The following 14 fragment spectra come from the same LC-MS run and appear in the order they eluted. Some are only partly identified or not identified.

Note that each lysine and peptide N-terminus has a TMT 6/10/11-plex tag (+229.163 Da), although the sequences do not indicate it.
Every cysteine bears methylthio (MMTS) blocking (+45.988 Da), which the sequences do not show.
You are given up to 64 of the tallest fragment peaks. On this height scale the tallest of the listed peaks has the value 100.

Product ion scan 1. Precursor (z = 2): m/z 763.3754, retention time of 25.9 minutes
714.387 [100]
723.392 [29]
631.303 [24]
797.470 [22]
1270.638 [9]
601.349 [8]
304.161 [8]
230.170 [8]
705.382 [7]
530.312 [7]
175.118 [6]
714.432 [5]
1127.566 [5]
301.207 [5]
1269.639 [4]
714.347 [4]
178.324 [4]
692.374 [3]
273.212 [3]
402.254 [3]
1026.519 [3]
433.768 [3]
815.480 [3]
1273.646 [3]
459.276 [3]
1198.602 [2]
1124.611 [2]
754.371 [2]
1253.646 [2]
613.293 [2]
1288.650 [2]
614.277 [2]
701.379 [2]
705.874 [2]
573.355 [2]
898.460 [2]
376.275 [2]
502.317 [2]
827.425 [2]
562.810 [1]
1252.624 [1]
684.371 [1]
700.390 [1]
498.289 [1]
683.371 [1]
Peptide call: ATGAALT(ph)PTEER
Conf.: confident, 98%
Competing matches: none found
Peak labels: 175.118 [y1], 230.170 [intact tag], 273.212 [a1], 301.207 [b1], 304.161 [y2], 402.254 [b2], 459.276 [b3], 502.317 [a4], 530.312 [b4], 573.355 [a5], 601.349 [b5], 613.293 [y5-H2O], 614.277 [y5-NH3], 631.303 [y5], 714.347 [y6-H3PO4], 714.387 [precursor-H3PO4(2+)], 714.432 [b6], 754.371 [precursor-H2O(2+)], 797.470 [b7-H3PO4], 827.425 [y7-H3PO4], 898.460 [y8-H3PO4], 1026.519 [y10-H3PO4], 1124.611 [b10-H3PO4], 1127.566 [y11-H3PO4], 1253.646 [b11-H3PO4]

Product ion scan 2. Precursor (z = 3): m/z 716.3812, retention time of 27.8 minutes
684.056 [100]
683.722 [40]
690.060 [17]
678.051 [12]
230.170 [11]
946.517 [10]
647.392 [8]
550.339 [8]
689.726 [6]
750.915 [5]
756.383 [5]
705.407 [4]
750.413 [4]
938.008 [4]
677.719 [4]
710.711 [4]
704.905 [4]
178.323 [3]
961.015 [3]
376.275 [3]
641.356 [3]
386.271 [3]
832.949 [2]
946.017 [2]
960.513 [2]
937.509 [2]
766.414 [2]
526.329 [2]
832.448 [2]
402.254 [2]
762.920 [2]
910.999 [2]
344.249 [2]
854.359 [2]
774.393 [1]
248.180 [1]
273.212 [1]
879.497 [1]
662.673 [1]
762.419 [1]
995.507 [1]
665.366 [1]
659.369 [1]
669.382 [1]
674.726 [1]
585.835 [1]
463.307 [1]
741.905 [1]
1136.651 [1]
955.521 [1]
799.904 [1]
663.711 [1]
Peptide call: RAS(ph)DDGKLTDSSK
Conf.: confident, 99%
Competing matches: none found
Peak labels: 230.170 [intact tag], 376.275 [y1], 386.271 [b1], 463.307 [y2], 526.329 [b3-H3PO4], 550.339 [y3], 585.835 [b7-H3PO4(2+)], 641.356 [b4-H3PO4], 647.392 [y8(2+)], 665.366 [y4], 683.722 [precursor-H3PO4(3+)], 704.905 [y9(2+)], 705.407 [y9(2+) M+1], 710.711 [precursor-NH3(3+)], 750.413 [b10-H3PO4(2+)], 750.915 [b10-H3PO4(2+) M+1], 756.383 [b5-H3PO4], 762.419 [y10(2+)], 762.920 [y10(2+) M+1], 766.414 [y5], 832.448 [y12-H3PO4(2+)], 832.949 [y12-H3PO4(2+) M+1], 854.359 [b5], 879.497 [y6]

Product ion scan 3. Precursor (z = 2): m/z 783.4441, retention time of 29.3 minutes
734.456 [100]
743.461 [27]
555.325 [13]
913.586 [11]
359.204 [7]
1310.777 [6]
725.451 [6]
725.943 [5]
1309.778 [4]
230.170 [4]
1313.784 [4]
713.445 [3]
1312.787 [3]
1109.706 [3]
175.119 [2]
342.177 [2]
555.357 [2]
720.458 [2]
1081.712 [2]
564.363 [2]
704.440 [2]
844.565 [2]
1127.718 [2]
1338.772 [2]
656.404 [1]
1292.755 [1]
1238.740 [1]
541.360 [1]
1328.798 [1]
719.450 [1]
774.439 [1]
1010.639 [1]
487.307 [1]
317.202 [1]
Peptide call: SGLKS(ph)PVPSR
Conf.: confident, 99%
Competing matches: none found
Peak labels: 175.119 [y1], 230.170 [intact tag], 317.202 [b1], 342.177 [y3-NH3], 359.204 [y3], 487.307 [b3], 555.325 [y5], 555.357 [b7-H3PO4(2+)], 734.456 [precursor-H3PO4(2+)], 774.439 [precursor-H2O(2+)], 844.565 [b4], 913.586 [b5-H3PO4], 1010.639 [b6-H3PO4], 1109.706 [b7-H3PO4]

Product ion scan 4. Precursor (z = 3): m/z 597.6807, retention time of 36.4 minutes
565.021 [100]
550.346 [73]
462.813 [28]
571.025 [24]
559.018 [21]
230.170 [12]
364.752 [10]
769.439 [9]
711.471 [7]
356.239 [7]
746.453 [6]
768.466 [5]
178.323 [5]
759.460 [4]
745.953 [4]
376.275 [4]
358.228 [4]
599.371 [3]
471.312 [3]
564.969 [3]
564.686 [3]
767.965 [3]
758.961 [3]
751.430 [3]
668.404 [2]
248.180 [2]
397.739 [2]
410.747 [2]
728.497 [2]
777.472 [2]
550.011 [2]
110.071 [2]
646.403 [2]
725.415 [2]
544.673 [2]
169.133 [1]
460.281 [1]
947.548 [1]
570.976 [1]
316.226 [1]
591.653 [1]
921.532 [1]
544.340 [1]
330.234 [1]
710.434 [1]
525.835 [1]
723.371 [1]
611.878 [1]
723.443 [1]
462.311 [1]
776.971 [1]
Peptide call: QIQTS(ph)PVPVRK
Conf.: likely, 80%
Competing matches: QIQT(ph)SPVPVRK, unlikely, 15%
These differ only in where the modification sits.
Peak labels, assuming the first: 230.170 [intact tag], 316.226 [y3(2+)], 330.234 [a1], 356.239 [y4-NH3(2+)], 358.228 [b1], 364.752 [y4(2+)], 376.275 [y1], 462.813 [y6(2+)], 471.312 [b2], 565.021 [precursor-H3PO4(3+)], 599.371 [b3], 611.878 [y9-H3PO4(2+)], 711.471 [y4-NH3], 728.497 [y4], 769.439 [b5-H3PO4]

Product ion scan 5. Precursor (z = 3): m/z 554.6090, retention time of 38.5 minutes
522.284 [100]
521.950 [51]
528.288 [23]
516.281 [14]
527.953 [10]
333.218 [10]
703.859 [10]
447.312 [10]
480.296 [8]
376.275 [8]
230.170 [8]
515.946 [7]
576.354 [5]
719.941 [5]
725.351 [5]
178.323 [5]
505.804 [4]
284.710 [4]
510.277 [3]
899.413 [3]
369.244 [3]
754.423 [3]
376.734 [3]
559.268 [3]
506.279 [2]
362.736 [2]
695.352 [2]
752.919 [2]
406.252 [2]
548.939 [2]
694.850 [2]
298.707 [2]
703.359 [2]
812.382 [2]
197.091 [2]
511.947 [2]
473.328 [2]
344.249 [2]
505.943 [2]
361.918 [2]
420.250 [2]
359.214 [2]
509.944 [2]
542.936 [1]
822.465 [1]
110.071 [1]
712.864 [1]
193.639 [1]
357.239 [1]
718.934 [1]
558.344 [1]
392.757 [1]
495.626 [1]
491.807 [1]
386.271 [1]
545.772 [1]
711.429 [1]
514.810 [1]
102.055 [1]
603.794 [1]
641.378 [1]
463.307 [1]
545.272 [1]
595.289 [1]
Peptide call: RPLS(ph)SSCEAK
Conf.: confident, 98%
Competing matches: none found
Peak labels: 102.055 [immonium E], 193.639 [b1(2+)], 230.170 [intact tag], 298.707 [b3(2+)], 333.218 [b4-H3PO4(2+)], 376.275 [y1], 376.734 [b5-H3PO4(2+)], 386.271 [b1], 420.250 [b6-H3PO4(2+)], 447.312 [y2], 521.950 [precursor-H3PO4(3+)], 548.939 [precursor-NH3(3+)], 558.344 [y3-H2O], 559.268 [b8-H3PO4(2+)], 576.354 [y3], 725.351 [y4], 812.382 [y5], 899.413 [y6]

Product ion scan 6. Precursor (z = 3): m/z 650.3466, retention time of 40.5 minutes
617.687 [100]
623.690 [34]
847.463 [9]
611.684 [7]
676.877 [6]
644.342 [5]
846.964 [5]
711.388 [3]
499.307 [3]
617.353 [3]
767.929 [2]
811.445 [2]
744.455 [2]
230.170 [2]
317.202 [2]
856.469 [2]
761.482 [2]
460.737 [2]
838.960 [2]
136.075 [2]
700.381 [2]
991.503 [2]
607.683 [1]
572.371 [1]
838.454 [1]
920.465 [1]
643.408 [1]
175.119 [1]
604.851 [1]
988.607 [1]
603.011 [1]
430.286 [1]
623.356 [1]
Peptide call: SLS(ph)GSGYGAVTAGKR
Conf.: probable, 95%
Competing matches: none found
Peak labels: 136.075 [immonium Y], 175.119 [y1], 230.170 [intact tag], 317.202 [b1], 430.286 [b2], 499.307 [b3-H3PO4], 572.371 [y3-NH3], 604.851 [y10(2+)], 617.687 [precursor-H3PO4(3+)], 643.408 [y4-NH3], 644.342 [precursor-H2O(3+)], 676.877 [y12(2+)], 700.381 [b6-H3PO4], 711.388 [y13-H3PO4(2+)], 744.455 [y5-NH3], 761.482 [y5], 767.929 [y14-H3PO4(2+)], 920.465 [b8-H3PO4], 988.607 [y8], 991.503 [b9-H3PO4]

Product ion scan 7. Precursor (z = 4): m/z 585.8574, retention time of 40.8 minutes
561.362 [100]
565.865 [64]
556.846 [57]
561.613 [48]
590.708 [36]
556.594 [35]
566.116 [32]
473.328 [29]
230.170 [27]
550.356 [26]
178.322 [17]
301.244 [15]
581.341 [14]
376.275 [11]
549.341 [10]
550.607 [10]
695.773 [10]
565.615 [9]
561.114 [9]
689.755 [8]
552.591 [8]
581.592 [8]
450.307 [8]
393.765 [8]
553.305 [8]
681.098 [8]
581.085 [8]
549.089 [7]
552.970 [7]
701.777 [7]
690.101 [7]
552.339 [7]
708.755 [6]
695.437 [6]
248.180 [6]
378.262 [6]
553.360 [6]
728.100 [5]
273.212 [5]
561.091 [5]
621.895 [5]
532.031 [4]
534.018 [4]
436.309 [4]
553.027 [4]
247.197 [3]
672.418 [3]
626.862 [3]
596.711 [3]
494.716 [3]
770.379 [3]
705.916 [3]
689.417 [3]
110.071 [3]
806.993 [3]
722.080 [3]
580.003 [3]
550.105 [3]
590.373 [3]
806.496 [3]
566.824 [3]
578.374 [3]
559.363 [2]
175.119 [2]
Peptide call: KAQIITEKTS(ph)PK
Conf.: probable, 85%
Competing matches: KAQIITEKT(ph)SPK, unlikely, 10%
These differ only in where the modification sits.
Peak labels, assuming the first: 230.170 [intact tag], 376.275 [y1], 393.765 [b3(2+)], 450.307 [b4(2+)], 473.328 [y2], 534.018 [b8(3+)], 561.362 [precursor-H3PO4(4+)], 561.613 [precursor-H3PO4(4+) M+1], 621.895 [b7(2+)], 672.418 [y8-H3PO4(2+)]

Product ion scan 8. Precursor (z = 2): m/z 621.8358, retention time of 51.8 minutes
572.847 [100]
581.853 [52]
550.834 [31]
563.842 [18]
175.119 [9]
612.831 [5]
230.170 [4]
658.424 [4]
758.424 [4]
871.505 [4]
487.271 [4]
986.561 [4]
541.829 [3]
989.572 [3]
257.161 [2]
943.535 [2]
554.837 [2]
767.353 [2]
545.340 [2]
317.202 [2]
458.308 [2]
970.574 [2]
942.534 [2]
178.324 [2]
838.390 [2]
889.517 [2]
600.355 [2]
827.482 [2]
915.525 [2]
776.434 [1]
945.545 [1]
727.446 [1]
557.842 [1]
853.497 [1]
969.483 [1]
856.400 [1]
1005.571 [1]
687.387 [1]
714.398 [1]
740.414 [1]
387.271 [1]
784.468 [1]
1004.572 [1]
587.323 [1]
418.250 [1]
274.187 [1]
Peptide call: STS(ph)LSALVR
Conf.: confident, 99%
Competing matches: none found
Peak labels: 175.119 [y1], 230.170 [intact tag], 257.161 [y2-NH3], 274.187 [y2], 317.202 [b1], 387.271 [y3], 418.250 [b2], 458.308 [y4], 487.271 [b3-H3PO4], 545.340 [y5], 572.847 [precursor-H3PO4(2+)], 600.355 [b4-H3PO4], 612.831 [precursor-H2O(2+)], 658.424 [y6], 687.387 [b5-H3PO4], 727.446 [y7-H3PO4], 758.424 [b6-H3PO4], 767.353 [b5-H2O], 838.390 [b6-H2O], 856.400 [b6], 871.505 [b7-H3PO4], 969.483 [b7], 970.574 [b8-H3PO4]

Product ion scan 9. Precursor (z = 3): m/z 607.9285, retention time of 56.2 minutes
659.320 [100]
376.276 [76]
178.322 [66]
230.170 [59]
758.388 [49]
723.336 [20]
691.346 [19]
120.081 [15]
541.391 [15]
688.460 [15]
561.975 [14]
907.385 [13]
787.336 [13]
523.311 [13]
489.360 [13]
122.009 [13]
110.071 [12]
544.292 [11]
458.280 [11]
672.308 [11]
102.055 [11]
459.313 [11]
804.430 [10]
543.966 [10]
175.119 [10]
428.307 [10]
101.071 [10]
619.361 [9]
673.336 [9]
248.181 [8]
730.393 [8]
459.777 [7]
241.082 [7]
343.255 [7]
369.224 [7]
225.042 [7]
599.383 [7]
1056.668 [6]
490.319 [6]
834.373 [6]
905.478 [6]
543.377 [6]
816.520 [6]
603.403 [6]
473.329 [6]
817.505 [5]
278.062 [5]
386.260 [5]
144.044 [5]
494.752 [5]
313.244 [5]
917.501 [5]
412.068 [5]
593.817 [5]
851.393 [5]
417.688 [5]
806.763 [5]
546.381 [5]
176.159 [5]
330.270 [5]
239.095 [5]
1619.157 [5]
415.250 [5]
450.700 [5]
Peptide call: ANEDVCQDCM(ox)K
Conf.: confident, 99%
Competing matches: none found
Peak labels: 101.071 [immonium Q], 102.055 [immonium E], 230.170 [intact tag], 376.276 [y1], 412.068 [internal DCM(ox)], 415.250 [b2], 459.313 [y2-CH4SO], 523.311 [y2], 544.292 [b3], 659.320 [b4], 672.308 [y3], 723.336 [y4-CH4SO], 730.393 [a5], 758.388 [b5], 787.336 [y4], 851.393 [y5-CH4SO], 907.385 [b6]

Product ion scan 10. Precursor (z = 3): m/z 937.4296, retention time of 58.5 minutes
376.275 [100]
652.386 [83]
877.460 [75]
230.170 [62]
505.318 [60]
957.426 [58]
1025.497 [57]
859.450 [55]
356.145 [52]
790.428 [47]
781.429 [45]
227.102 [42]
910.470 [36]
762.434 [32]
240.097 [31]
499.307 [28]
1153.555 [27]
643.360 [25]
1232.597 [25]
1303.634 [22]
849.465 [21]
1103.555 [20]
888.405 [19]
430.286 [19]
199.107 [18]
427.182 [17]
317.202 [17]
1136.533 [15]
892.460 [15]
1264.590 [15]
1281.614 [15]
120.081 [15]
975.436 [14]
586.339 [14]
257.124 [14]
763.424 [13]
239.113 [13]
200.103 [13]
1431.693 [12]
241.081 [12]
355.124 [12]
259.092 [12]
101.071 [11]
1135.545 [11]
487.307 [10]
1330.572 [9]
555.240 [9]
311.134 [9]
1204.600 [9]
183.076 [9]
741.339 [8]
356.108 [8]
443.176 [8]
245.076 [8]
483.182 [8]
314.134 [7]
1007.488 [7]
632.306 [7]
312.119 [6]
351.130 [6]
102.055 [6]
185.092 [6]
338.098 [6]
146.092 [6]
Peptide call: SLS(ph)SGFSPEEAQQQDEEFEK
Conf.: likely, 80%
Competing matches: SLSS(ph)GFSPEEAQQQDEEFEK, unlikely, 20%
These differ only in where the modification sits.
Peak labels, assuming the first: 101.071 [immonium Q], 102.055 [immonium E], 120.081 [immonium F], 185.092 [internal SP], 199.107 [internal PE-CO], 200.103 [internal AQ], 227.102 [internal PE], 230.170 [intact tag], 241.081 [internal EE-H2O], 245.076 [internal DE], 257.124 [internal QQ], 259.092 [internal EE], 314.134 [internal SPE], 317.202 [b1], 356.145 [internal PEE], 376.275 [y1], 427.182 [internal PEEA], 430.286 [b2], 443.176 [internal SPEE], 487.307 [y2-H2O], 499.307 [b3-H3PO4], 505.318 [y2], 555.240 [internal PEEAQ], 586.339 [b4-H3PO4], 632.306 [y8-H2O(2+)], 643.360 [b5-H3PO4], 652.386 [y3], 741.339 [b5], 763.424 [y4-H2O], 781.429 [y4], 790.428 [b6-H3PO4], 877.460 [b7-H3PO4], 888.405 [b6], 892.460 [y5-H2O], 910.470 [y5], 957.426 [b7-H2O], 975.436 [b7], 1007.488 [y6-H2O], 1025.497 [y6], 1103.555 [b9-H3PO4], 1135.545 [y7-H2O], 1136.533 [y7-NH3], 1153.555 [y7], 1232.597 [b10-H3PO4], 1264.590 [y8-NH3], 1281.614 [y8], 1303.634 [b11-H3PO4], 1330.572 [b10], 1431.693 [b12-H3PO4]

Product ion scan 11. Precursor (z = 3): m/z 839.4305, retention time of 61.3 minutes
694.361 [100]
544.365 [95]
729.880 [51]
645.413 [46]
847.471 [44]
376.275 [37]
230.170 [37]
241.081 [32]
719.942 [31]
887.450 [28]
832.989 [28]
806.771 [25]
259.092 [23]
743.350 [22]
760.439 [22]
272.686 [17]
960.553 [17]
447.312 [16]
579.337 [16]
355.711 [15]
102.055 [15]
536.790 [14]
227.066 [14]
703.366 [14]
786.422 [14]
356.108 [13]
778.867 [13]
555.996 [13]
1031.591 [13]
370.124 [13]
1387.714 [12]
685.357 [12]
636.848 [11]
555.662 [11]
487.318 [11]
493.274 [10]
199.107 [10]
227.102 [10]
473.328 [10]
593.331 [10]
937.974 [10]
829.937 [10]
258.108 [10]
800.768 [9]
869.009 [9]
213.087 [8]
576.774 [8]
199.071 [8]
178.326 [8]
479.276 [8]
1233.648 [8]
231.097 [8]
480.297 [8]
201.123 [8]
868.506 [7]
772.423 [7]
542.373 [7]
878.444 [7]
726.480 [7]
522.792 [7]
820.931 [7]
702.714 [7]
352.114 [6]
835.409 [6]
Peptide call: TRPGS(ph)FQSLSDALSDTPAK
Conf.: probable, 95%
Competing matches: none found
Peak labels: 199.107 [internal TP], 201.123 [internal SL], 230.170 [intact tag], 272.686 [y3(2+)], 355.711 [b5-H3PO4(2+)], 376.275 [y1], 447.312 [y2], 487.318 [b2], 493.274 [b7-H3PO4(2+)], 536.790 [b8-H3PO4(2+)], 544.365 [y3], 576.774 [b8-H2O(2+)], 593.331 [b9-H3PO4(2+)], 636.848 [b10-H3PO4(2+)], 645.413 [y4], 694.361 [b11-H3PO4(2+)], 729.880 [b12-H3PO4(2+)], 743.350 [b11(2+)], 760.439 [y5], 778.867 [b12(2+)], 786.422 [b13-H3PO4(2+)], 806.771 [precursor-H3PO4(3+)], 829.937 [b14-H3PO4(2+)], 835.409 [b13(2+)], 847.471 [y6], 887.450 [b15-H3PO4(2+)], 937.974 [b16-H3PO4(2+)], 960.553 [y7], 1031.591 [y8], 1233.648 [y10], 1387.714 [b11-H3PO4]

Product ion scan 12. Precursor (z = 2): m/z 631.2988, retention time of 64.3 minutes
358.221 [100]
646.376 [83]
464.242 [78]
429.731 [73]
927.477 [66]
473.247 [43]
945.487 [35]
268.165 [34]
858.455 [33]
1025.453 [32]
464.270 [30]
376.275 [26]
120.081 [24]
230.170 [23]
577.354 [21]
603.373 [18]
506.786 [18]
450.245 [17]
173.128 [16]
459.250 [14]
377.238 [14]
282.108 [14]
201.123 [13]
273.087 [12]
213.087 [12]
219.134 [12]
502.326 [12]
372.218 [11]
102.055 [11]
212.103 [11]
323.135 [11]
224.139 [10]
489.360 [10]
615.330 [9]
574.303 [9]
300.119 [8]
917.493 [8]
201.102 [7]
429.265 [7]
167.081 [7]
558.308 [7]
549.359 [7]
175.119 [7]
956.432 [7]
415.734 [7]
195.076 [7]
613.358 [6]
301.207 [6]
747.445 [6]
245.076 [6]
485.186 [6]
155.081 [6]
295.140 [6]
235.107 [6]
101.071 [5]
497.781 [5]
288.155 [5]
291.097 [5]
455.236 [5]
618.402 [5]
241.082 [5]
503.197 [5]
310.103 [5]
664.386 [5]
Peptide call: FSIS(ph)PDSLS
Conf.: confident, 99%
Competing matches: none found
Peak labels: 120.081 [immonium F], 201.123 [y2-H2O], 219.134 [y2], 230.170 [intact tag], 282.108 [internal PDS-H2O], 288.155 [y3-H2O], 300.119 [internal PDS], 377.238 [b1], 464.270 [b2], 549.359 [a3], 577.354 [b3], 646.376 [b4-H3PO4], 858.455 [b6-H3PO4], 945.487 [b7-H3PO4], 956.432 [b6], 1025.453 [b7-H2O]

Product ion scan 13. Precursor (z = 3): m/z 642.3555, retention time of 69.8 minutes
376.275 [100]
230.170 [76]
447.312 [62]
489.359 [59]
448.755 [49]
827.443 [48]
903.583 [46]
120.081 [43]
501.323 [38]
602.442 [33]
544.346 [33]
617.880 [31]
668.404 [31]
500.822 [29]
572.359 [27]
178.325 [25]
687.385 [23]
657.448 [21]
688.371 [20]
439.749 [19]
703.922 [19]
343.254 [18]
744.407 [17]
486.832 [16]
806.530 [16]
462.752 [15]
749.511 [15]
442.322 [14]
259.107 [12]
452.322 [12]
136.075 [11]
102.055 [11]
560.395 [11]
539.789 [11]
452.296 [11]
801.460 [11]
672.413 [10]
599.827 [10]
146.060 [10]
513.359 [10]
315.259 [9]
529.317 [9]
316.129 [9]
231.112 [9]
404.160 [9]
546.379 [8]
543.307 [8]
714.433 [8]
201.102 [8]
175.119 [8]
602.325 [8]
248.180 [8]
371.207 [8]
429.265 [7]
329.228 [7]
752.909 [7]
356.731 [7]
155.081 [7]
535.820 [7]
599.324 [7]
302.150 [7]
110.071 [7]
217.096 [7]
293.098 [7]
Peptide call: LTGADGT(ph)PPGFLLK
Conf.: confident, 99%
Competing matches: none found
Peak labels: 120.081 [immonium F], 155.081 [internal PG], 230.170 [intact tag], 302.150 [internal PGF], 315.259 [a1], 343.254 [b1], 376.275 [y1], 452.296 [y6(2+)], 489.359 [y2], 500.822 [y7(2+)], 501.323 [b3], 572.359 [b4], 602.442 [y3], 687.385 [b5], 744.407 [b6], 749.511 [y4], 806.530 [y5], 827.443 [b7-H3PO4], 903.583 [y6]

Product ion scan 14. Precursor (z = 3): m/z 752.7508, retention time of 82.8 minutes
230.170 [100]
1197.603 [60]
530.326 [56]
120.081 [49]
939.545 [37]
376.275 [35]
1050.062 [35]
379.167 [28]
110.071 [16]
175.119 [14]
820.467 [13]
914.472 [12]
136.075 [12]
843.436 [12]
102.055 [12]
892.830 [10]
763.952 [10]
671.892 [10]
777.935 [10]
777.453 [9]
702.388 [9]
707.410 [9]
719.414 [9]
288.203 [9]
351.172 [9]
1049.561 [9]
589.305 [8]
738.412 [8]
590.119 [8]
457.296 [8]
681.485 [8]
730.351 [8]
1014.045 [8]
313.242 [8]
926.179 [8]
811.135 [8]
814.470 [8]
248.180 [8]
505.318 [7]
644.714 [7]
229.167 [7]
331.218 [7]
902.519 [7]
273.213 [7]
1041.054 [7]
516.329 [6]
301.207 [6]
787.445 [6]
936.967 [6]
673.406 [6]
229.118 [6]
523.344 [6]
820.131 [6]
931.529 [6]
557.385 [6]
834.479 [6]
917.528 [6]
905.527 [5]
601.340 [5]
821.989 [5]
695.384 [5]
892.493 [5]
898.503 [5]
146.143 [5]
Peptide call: CPLLKPWALTFSYGR
Conf.: confident, 99%
Competing matches: none found
Peak labels: 120.081 [immonium F], 136.075 [immonium Y], 175.119 [y1], 230.170 [intact tag], 351.172 [a1], 379.167 [b1], 530.326 [b5(2+)], 589.305 [b3], 671.892 [b7(2+)], 681.485 [internal PLLK], 702.388 [b4], 707.410 [b8(2+)], 730.351 [y6], 763.952 [b9(2+)], 777.935 [y11(2+)], 814.470 [b10(2+)], 834.479 [y12(2+)], 843.436 [y7], 914.472 [y8], 931.529 [b12(2+)], 939.545 [y14(2+)], 1197.603 [y10]

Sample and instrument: Derived from Mus musculus. Experimental condition: strain: C57BL/6J; material: quadriceps muscle; extract: TiO2 phosphopeptide enrichment (acetyl-lysine flow-through); sex: female; mixed groups: young, aged, aged + Corylin, pooled reference. Proteolytic enzyme: trypsin. Note that the instrument was Orbitrap Fusion Lumos.